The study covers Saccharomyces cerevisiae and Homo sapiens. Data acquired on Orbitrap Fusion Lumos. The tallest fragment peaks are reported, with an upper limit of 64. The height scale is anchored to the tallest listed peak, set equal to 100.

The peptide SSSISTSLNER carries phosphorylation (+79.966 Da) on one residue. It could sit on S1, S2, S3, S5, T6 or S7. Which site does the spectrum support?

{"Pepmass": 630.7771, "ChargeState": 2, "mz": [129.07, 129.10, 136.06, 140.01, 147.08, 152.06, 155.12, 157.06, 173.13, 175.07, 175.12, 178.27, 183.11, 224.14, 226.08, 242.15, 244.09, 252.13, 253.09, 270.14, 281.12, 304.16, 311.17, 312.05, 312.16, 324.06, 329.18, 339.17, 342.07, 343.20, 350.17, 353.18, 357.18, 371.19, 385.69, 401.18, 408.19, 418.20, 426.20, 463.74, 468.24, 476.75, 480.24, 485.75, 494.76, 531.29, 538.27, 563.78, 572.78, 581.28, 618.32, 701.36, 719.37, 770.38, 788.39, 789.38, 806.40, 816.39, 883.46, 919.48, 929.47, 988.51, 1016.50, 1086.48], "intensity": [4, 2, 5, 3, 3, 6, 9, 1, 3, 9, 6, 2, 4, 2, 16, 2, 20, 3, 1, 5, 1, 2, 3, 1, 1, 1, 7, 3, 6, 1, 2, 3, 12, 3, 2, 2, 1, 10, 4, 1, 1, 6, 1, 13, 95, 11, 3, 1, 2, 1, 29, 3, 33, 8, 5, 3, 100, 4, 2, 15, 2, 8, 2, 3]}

b2 at 175.07 and y9 at 1086.48 will fit S3 but will not fit S2. The ion evidence from b2 at 175.07 and y9 at 1086.48 matches a modified S3 and not a modification on S1. What is seen for b3 at 342.07, y7 at 806.40 and y8 at 919.48 fits S3 and does not fit S5. Modified at S3: SSS(+79.97)ISTSLNER.

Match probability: 99%
Marked peaks: y1 = 175.12, y2 = 304.16, y3 = 418.20, y4 = 531.29, y5 = 618.32, y6 = 719.37, y7 = 806.40, y8 = 919.48, y9 = 1086.48, b2 = 175.07, b3 = 342.07, y3-NH3 = 401.18, y6-H2O = 701.36, y7-H2O = 788.39, y7-NH3 = 789.38, y9-H3PO4 = 988.51, y9-H3PO4++ = 494.76, y10-H3PO4++ = 538.27, b2-H2O = 157.06, b3-H3PO4 = 244.09, b3-H2O = 324.06, b4-H3PO4 = 357.18, a2 = 147.08